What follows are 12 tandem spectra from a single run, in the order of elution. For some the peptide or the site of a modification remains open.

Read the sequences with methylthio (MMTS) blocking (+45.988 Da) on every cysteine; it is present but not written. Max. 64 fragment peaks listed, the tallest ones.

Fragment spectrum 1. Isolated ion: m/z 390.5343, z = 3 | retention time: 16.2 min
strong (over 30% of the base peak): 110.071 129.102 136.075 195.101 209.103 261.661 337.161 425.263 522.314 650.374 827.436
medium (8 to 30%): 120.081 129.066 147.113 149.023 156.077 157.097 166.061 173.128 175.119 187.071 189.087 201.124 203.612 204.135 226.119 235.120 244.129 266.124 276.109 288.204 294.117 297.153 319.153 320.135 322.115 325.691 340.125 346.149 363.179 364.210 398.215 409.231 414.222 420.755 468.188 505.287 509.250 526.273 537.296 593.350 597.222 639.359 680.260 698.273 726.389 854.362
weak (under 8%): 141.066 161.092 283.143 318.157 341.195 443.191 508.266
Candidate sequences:
#1 AN[Deamidated]GVTSLQGHGK | very high, 98%
Monoisotopic mass: 1168.5837 Da | Precursor mass error: -2.2 ppm | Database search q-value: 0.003 | Residues whose order the peaks leave open: A1-N2, G3-V4
Fragment assignments:
110.071 → H immonium
129.102 → y1-18
827.436 → y8
726.389 → y7
398.215 → y4
509.250 → y5-17
639.359 → y6
187.071 → b2
204.135 → y2
526.273 → y5
147.113 → y1
414.222 → y8^2
341.195 → y3

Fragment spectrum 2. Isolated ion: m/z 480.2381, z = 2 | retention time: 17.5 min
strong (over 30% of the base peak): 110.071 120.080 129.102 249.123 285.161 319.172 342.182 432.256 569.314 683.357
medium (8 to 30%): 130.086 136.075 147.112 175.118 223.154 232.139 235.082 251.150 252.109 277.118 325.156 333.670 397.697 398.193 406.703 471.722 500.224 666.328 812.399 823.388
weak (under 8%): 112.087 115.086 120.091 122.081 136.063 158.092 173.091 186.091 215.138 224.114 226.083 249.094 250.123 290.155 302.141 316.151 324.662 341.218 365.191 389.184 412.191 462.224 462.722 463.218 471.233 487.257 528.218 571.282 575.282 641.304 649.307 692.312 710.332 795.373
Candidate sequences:
#1 FENHLSGR | very high, 99%
Monoisotopic mass: 958.4621 Da | Precursor mass error: -0.4 ppm | Specificity: one end was not made by the enzyme | Residues whose order the peaks leave open: none
Fragment assignments:
120.080 → F immonium
432.256 → y4
683.357 → y6
319.172 → y3
249.123 → a2
110.071 → H immonium
342.182 → y6^2
569.314 → y5
285.161 → y5^2
277.118 → b2
471.722 → precursor-17^2
406.703 → y7^2
812.399 → y7
500.224 → a4
397.697 → y7-18^2
175.118 → y1
251.150 → HL internal
333.670 → y6-17^2
398.193 → y7-17^2
666.328 → y6-17
223.154 → HL-28 internal
252.109 → NH internal
232.139 → y2
795.373 → y7-17
224.114 → NH-28 internal
528.218 → b4
365.191 → NHL internal
641.304 → b5
471.233 → precursor-18^2
158.092 → y1-17
112.087 → R-17 immonium

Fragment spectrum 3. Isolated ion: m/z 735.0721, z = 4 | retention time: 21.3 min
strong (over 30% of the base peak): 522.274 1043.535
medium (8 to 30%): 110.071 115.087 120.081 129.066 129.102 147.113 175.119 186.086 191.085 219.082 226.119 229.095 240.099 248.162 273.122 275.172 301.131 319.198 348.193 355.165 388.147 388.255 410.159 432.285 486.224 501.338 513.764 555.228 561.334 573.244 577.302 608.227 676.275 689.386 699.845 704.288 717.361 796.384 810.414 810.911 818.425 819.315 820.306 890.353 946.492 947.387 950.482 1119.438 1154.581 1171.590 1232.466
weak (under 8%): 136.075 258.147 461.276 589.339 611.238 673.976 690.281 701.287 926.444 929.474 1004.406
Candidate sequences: not identified

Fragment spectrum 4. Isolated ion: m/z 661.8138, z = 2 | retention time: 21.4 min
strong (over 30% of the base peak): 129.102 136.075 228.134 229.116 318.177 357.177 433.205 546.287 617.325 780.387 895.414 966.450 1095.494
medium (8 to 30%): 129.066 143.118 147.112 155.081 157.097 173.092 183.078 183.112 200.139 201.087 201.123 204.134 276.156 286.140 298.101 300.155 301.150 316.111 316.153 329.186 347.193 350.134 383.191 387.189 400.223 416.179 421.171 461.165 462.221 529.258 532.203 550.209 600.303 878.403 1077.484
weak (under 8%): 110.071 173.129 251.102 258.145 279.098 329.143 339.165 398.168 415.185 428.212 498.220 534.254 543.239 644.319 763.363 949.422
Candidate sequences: none found

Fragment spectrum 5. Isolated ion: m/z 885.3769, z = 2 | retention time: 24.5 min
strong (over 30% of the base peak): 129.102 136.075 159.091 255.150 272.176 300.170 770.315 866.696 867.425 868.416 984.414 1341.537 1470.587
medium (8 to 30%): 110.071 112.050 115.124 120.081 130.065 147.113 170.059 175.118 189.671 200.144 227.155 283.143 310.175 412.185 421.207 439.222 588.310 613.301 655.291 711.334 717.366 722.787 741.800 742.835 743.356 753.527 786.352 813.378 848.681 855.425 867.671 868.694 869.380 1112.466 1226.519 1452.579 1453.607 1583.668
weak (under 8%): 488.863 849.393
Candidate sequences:
#1 WLEDNQDAE[Methyl]SEEYK | moderate, 80%
#2 something else | very low, 20%
Fragment assignments:
272.176 → a2
159.091 → W immonium
129.102 → y1-18
1470.587 → y12
300.170 → b2
136.075 → Y immonium
984.414 → y8
1341.537 → y11
310.175 → y2
147.113 → y1
655.291 → y5
869.380 → y7
1226.519 → y10
1452.579 → y12-18
1583.668 → y13
421.207 → y3-18
786.352 → b6
439.222 → y3
1112.466 → y9

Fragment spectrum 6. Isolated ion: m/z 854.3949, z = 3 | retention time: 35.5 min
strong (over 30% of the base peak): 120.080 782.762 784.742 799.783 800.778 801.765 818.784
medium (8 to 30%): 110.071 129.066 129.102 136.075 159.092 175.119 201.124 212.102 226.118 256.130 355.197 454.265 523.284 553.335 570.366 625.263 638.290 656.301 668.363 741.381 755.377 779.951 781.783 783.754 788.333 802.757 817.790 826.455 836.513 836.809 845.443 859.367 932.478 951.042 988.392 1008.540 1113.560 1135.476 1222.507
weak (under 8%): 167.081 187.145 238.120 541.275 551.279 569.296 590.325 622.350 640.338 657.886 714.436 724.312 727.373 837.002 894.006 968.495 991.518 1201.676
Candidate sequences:
#1 KPDDWVITGTPQSFEAYACMVR with an M+1 precursor | high, 90%
Monoisotopic mass: 2559.1596 Da | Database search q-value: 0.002 | Residues whose order the peaks leave open: K1-T10, P11-Q12, F14-E15, A18-V21
Fragment assignments:
120.080 → F immonium
136.075 → Y immonium
159.092 → W immonium
859.367 → y7
788.333 → y6
1222.507 → y10
175.119 → y1
1113.560 → b10
625.263 → y5
1135.476 → y9
724.312 → y12^2

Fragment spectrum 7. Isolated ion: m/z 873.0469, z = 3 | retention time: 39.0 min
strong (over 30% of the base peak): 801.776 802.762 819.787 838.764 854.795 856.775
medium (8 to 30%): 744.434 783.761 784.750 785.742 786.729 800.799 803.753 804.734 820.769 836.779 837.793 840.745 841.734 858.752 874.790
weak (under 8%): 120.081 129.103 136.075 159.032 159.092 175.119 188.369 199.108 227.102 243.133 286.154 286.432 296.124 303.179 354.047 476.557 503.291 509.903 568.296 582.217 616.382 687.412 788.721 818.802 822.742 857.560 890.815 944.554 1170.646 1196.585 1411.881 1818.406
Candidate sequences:
#1 VWCFLGDGECDEPESLGAISLAGR with an M+1 precursor | high, 90%
Monoisotopic mass: 2615.1165 Da | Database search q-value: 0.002 | Residues whose order the peaks leave open: V1-W2, C3-F4, L5-E12, P13-E14, S15-L16, S20-L21, A22-G23
Fragment assignments:
744.434 → y8
120.081 → F immonium
944.554 → y10
503.291 → y5
303.179 → y3
616.382 → y6
286.154 → b2
1170.646 → y12
582.217 → b4
687.412 → y7
175.119 → y1
159.092 → W immonium

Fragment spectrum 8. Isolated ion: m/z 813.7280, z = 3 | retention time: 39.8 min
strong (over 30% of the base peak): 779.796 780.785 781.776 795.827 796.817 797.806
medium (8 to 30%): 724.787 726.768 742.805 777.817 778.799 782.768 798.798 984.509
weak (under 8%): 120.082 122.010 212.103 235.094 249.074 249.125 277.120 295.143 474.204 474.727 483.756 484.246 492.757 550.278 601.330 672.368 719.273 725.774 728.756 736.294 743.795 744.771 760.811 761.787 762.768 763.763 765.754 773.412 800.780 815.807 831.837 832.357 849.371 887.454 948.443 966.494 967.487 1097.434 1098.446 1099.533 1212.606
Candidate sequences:
#1 FEVDNM[Oxidation]IVCLIDPNTAPLSER with an M+1 precursor | high, 85%
#2 something else | very low, 15%
Monoisotopic mass: 2437.1328 Da | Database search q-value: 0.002 | Residues whose order the peaks leave open: F1-E2, V3-L10, P17-R21
Fragment assignments:
984.509 → y9
601.330 → y5
492.757 → y9^2
1099.533 → y10
672.368 → y6
773.412 → y7
120.082 → F immonium
887.454 → y8
967.487 → y9-17
277.120 → b2
484.246 → y9-17^2
1212.606 → y11
249.125 → a2
550.278 → y10^2
966.494 → y9-18
483.756 → y9-18^2

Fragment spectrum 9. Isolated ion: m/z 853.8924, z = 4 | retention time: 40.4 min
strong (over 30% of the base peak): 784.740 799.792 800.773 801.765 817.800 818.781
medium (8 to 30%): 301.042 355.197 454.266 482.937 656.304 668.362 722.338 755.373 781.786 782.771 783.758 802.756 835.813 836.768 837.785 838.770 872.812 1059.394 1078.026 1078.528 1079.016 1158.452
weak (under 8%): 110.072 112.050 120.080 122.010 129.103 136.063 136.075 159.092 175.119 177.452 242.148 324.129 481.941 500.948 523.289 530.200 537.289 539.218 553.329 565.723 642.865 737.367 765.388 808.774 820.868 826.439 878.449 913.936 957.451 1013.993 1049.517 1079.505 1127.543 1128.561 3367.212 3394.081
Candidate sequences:
#1 DAHPMAVMCGVVGALSAFYHDSLDINNPQHR with an M+1 precursor | high, 90%
Monoisotopic mass: 3410.5417 Da | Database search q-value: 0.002 | Residues whose order the peaks leave open: D1-H3, P4-V7, M8-G10, A17-D24, P28-H30
Fragment assignments:
1078.528 → y19^2 M+1
1158.452 → b11
1078.026 → y19^2
1059.394 → b10
722.338 → b7
1127.543 → y20^2
136.075 → Y immonium
957.451 → y16^2
1049.517 → y18^2
765.388 → y6
878.449 → y7
1013.993 → y17^2
537.289 → y4
324.129 → b3
913.936 → y15^2
175.119 → y1
120.080 → F immonium
530.200 → b10^2
110.072 → H immonium

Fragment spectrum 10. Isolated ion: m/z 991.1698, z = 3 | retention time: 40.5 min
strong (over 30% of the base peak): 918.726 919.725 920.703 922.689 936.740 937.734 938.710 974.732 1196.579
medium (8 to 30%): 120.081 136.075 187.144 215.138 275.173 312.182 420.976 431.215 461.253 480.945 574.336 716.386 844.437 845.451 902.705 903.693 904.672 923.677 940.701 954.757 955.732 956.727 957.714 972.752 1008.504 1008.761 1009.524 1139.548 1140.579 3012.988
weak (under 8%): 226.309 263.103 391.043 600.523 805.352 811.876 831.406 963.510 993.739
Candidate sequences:
#1 LTTDIATQGGQFDVLTIGMYEAALWGAK with an M+1 precursor | high, 90%
Monoisotopic mass: 2969.4845 Da | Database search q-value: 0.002 | Residues whose order the peaks leave open: L1-T2, T3-D4, I5-T7, G9-I17, E21-A23, G26-K28
Fragment assignments:
1196.579 → y11
461.253 → y4
1008.504 → y9
120.081 → F immonium
275.173 → y3
215.138 → b2
1139.548 → y10
431.215 → b4
716.386 → b7
844.437 → b8
845.451 → y8
574.336 → y5
136.075 → Y immonium
187.144 → a2

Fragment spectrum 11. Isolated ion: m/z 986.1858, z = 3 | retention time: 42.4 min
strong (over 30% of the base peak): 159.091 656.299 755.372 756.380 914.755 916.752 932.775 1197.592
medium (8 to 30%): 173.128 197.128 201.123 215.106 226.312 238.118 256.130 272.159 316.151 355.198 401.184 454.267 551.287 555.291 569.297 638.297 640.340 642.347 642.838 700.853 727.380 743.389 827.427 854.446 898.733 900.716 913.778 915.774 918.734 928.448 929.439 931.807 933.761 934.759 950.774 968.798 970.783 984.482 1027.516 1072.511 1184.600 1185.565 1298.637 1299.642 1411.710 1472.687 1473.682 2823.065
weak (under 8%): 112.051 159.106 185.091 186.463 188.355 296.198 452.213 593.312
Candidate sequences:
#1 VTDVASAVAAADLVM[Oxidation]ILTPDEFQSALYK with an M+2 precursor | moderate, 80%
#2 something else | very low, 20%
Fragment assignments:
1197.592 → y10
355.198 → y6^2
201.123 → b2
1299.642 → y11 M+1
1298.637 → y11
173.128 → a2
1411.710 → y12
316.151 → b3
743.389 → b8
1184.600 → b13
827.427 → y14-18^2

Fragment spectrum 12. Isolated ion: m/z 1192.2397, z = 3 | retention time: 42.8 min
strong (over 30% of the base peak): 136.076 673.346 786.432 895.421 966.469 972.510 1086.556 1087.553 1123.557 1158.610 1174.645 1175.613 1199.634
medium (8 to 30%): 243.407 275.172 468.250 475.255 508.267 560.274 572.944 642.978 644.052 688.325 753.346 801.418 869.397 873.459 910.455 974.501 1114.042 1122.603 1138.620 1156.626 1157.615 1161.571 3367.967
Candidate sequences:
#1 GYPIEQLAEQSDYLETCYLLLNGELPTAEQK | high, 90%
Monoisotopic mass: 3573.6895 Da | Precursor mass error: +2.2 ppm | Residues whose order the peaks leave open: G1-E5, A8-L20, G23-E24, P26-T27, A28-E29, Q30-K31
Fragment assignments:
673.346 → y6
136.076 → Y immonium
1199.634 → y11
1087.553 → y10 M+1
786.432 → y7
972.510 → y9
1086.556 → y10
801.418 → b7
275.172 → y2
1114.042 → y19-17^2
688.325 → b6
468.250 → PIEQ internal
560.274 → b5
475.255 → y4

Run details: Proteins were cut into peptides with trypsin. Instrument = Orbitrap Exploris 480; fragmentation = HCD.